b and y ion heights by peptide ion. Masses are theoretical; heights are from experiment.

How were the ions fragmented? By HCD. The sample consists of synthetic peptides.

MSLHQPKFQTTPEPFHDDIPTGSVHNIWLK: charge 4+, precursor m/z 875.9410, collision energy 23
(147.113, 22%) "y1+"
(260.197, 10%) "y2+"
(405.735, 14%) "y6++"
(446.276, 12%) "y3+"
(455.269, 8%) "y7++"
(469.223, 25%) "b4+"
(498.785, 6%) "y8++"
(549.282, 9%) "b9++"
(559.360, 6%) "y4+"
(597.281, 57%) "b5+"
(599.805, 9%) "b10++"
(626.346, 79%) "y11++"
(626.988, 5%) "y16+++"
(636.314, 17%) "b16+++"
(650.329, 53%) "b11++"
(659.339, 28%) "y17+++"
(673.403, 14%) "y5+"
(674.656, 9%) "b17+++"
(682.888, 18%) "y12++"
(712.998, 56%) "b18+++"
(734.704, 20%) "y19+++"
(750.693, 36%) "b19+++"
(763.377, 22%) "b13++"
(768.387, 8%) "y20+++"
(783.044, 9%) "b20+++"
(797.915, 7%) "y14++"
(810.462, 26%) "y6+"
(822.429, 8%) "b7+"
(864.744, 7%) "b23+++"
(866.444, 15%) "y15++"
(885.438, 5%) "b15++"
(909.531, 4%) "y7+"
(939.979, 7%) "y16++"
(943.454, 5%) "b25+++"
(968.828, 19%) "y25+++"
(969.497, 46%) "b8+"
(981.468, 9%) "b26+++"
(988.505, 45%) "y17++"
(996.562, 5%) "y8+"
(1011.481, 11%) "b17++"
(1019.163, 12%) "b27+++"
(1053.026, 6%) "y18++"
(1053.584, 9%) "y9+"
(1068.994, 25%) "b18++"
(1081.189, 12%) "b28+++"
(1097.556, 5%) "b9+"
(1101.553, 90%) "y19++"
(1118.884, 8%) "b29+++"
(1125.536, 43%) "b19++"
(1152.076, 7%) "y20++"
(1154.632, 11%) "y10+"
(1198.604, 8%) "b10+"
(1202.600, 8%) "y21++"
(1251.684, 100%) "y11+"
(1296.613, 6%) "b23++"
(1299.651, 15%) "b11+"
(1340.164, 4%) "y23++"
(1346.147, 7%) "b24++"
(1364.769, 7%) "y12+"
(1525.747, 12%) "b13+"

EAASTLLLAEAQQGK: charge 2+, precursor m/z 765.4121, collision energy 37
(147.113, 48%) "y1+"
(201.087, 94%) "b2+"
(204.134, 37%) "y2+"
(272.124, 65%) "b3+"
(332.193, 71%) "y3+"
(460.251, 25%) "y4+"
(531.289, 86%) "y5+"
(573.288, 9%) "b6+"
(660.331, 61%) "y6+"
(731.368, 100%) "y7+"
(844.452, 93%) "y8+"
(957.536, 59%) "y9+"
(1070.620, 20%) "y10+"
(1171.668, 10%) "y11+"

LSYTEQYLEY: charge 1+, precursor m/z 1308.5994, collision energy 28
(311.124, 6%) "y2+"
(364.187, 8%) "b3+"
(424.208, 6%) "y3+"
(465.234, 20%) "b4+"
(587.271, 6%) "y4+"
(594.277, 28%) "b5+"
(715.330, 17%) "y5+"
(722.336, 64%) "b6+"
(885.399, 100%) "b7+"
(998.483, 34%) "b8+"
(1127.526, 28%) "b9+"

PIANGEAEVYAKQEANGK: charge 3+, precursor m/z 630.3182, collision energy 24
(147.113, 3%) "y1+"
(204.134, 9%) "y2+"
(211.144, 31%) "b2+"
(282.181, 9%) "b3+"
(318.177, 2%) "y3+"
(387.709, 2%) "y7++"
(389.214, 2%) "y4+"
(396.224, 4%) "b4+"
(504.759, 4%) "y9++"
(554.293, 5%) "y10++"
(582.288, 3%) "b6+"
(646.315, 6%) "y6+"
(654.333, 5%) "y12++"
(686.349, 1%) "b13++"
(718.854, 1%) "y13++"
(747.365, 10%) "y14++"
(750.870, 3%) "b14++"
(774.410, 4%) "y7+"
(782.368, 8%) "b8+"
(786.389, 3%) "b15++"
(804.387, 15%) "y15++"
(839.905, 100%) "y16++"
(881.436, 7%) "b9+"
(896.447, 14%) "y17++"
(1008.511, 5%) "y9+"
(1044.500, 2%) "b10+"
(1115.537, 2%) "b11+"

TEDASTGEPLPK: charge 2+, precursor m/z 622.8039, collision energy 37
(147.113, 54%) "y1+"
(231.098, 55%) "b2+"
(244.166, 100%) "y2+"
(346.124, 56%) "b3+"
(417.162, 11%) "b4+"
(454.302, 52%) "y4+"
(640.366, 13%) "y6+"
(741.414, 36%) "y7+"
(828.446, 39%) "y8+"
(899.483, 22%) "y9+"
(1014.510, 43%) "y10+"

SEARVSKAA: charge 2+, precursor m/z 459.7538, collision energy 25
(161.092, 38%) "y2+"
(217.082, 67%) "b2+"
(351.716, 34%) "y7++"
(379.711, 30%) "b7++"
(415.230, 100%) "b8++"
(630.321, 23%) "b6+"
(758.416, 72%) "b7+"

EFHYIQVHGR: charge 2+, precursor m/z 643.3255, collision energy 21
(175.119, 2%) "y1+"
(232.140, 12%) "y2+"
(277.118, 2%) "b2+"
(369.199, 12%) "y3+"
(414.177, 32%) "b3+"
(468.268, 10%) "y4+"
(505.270, 100%) "y8++"
(577.241, 18%) "b4+"
(578.804, 27%) "y9++"
(596.326, 20%) "y5+"
(690.325, 12%) "b5+"
(709.410, 31%) "y6+"
(818.383, 7%) "b6+"
(872.474, 35%) "y7+"
(917.452, 9%) "b7+"
(1009.533, 4%) "y8+"
(1054.510, 6%) "b8+"
(1111.532, 2%) "b9+"

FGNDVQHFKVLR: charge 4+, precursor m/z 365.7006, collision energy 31
(175.119, 44%) "y1+"
(205.097, 14%) "b2+"
(258.187, 3%) "y4++"
(288.203, 46%) "y2+"
(319.140, 12%) "b3+"
(331.721, 8%) "y5++"
(387.271, 58%) "y3+"
(400.250, 57%) "y6++"
(434.167, 19%) "b4+"
(464.280, 9%) "y7++"
(513.814, 15%) "y8++"
(515.366, 55%) "y4+"
(571.327, 28%) "y9++"
(662.435, 100%) "y5+"
(799.494, 37%) "y6+"
(927.552, 6%) "y7+"

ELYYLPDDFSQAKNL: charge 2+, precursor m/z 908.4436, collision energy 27
(243.134, 23%) "b2+"
(246.145, 3%) "y2+"
(374.240, 5%) "y3+"
(406.197, 36%) "b3+"
(445.277, 4%) "y4+"
(567.775, 8%) "y10++"
(569.261, 21%) "b4+"
(573.336, 2%) "y5+"
(624.317, 5%) "y11++"
(660.367, 5%) "y6+"
(682.345, 8%) "b5+"
(787.380, 1%) "y13++"
(807.436, 3%) "y7+"
(922.463, 4%) "y8+"
(1037.490, 2%) "y9+"
(1134.543, 100%) "y10+"
(1247.627, 21%) "y11+"
(1410.690, 14%) "y12+"
(1442.647, 1%) "b12+"
(1573.753, 4%) "y13+"

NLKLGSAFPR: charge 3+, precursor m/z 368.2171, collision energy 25
(136.589, 6%) "y2++"
(175.119, 14%) "y1+"
(210.124, 9%) "y3++"
(228.134, 3%) "b2+"
(245.642, 1%) "y4++"
(272.172, 100%) "y2+"
(289.158, 1%) "y5++"
(342.706, 1%) "b7++"
(356.229, 1%) "b3+"
(374.211, 1%) "y7++"
(419.240, 45%) "y3+"
(438.259, 21%) "y8++"
(469.313, 1%) "b4+"
(490.277, 19%) "y4+"
(494.801, 6%) "y9++"
(526.335, 2%) "b5+"
(577.309, 6%) "y5+"
(613.367, 3%) "b6+"
(634.331, 23%) "y6+"
(684.404, 6%) "b7+"
(747.415, 17%) "y7+"
(831.472, 1%) "b8+"

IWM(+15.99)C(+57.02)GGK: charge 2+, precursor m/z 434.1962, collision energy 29
(147.113, 33%) "y1+"
(204.134, 7%) "y2+"
(261.156, 15%) "y3+"
(300.171, 11%) "b2+"
(377.654, 23%) "y6++"
(421.186, 31%) "y4+"
(568.222, 89%) "y5+"
(754.301, 100%) "y6+"

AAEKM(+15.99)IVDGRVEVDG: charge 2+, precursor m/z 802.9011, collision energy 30
(143.081, 17%) "b2+"
(191.066, 8%) "y2+"
(272.124, 25%) "b3+"
(290.135, 8%) "y3+"
(400.219, 33%) "b4+"
(544.282, 12%) "b10++"
(547.254, 28%) "b5+"
(593.816, 10%) "b11++"
(658.337, 43%) "b12++"
(660.339, 25%) "b6+"
(667.343, 47%) "y12++"
(707.872, 28%) "b13++"
(731.368, 100%) "y7+"
(731.864, 19%) "y13++"
(759.407, 16%) "b7+"
(765.385, 42%) "b14++"
(767.383, 23%) "y14++"
(846.395, 66%) "y8+"
(874.434, 21%) "b8+"
(945.464, 78%) "y9+"
(1058.548, 84%) "y10+"
(1205.583, 53%) "y11+"

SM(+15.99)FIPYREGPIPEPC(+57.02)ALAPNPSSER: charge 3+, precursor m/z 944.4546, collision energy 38
(175.119, 29%) "y1+"
(235.075, 84%) "b2+"
(304.162, 3%) "y2+"
(345.164, 7%) "y6++"
(382.143, 45%) "b3+"
(391.194, 4%) "y3+"
(478.226, 3%) "y4+"
(495.227, 4%) "b4+"
(575.278, 27%) "y5+"
(649.812, 3%) "y12++"
(689.321, 5%) "y6+"
(786.374, 100%) "y7+"
(857.411, 46%) "y8+"
(970.495, 28%) "y9+"
(1041.532, 25%) "y10+"
(1097.508, 6%) "b9+"
(1169.068, 15%) "y21++"
(1201.563, 9%) "y11+"
(1225.610, 3%) "y22++"
(1298.616, 41%) "y12+"
(1307.645, 5%) "b11+"
(1427.658, 3%) "y13+"
(1524.711, 14%) "y14+"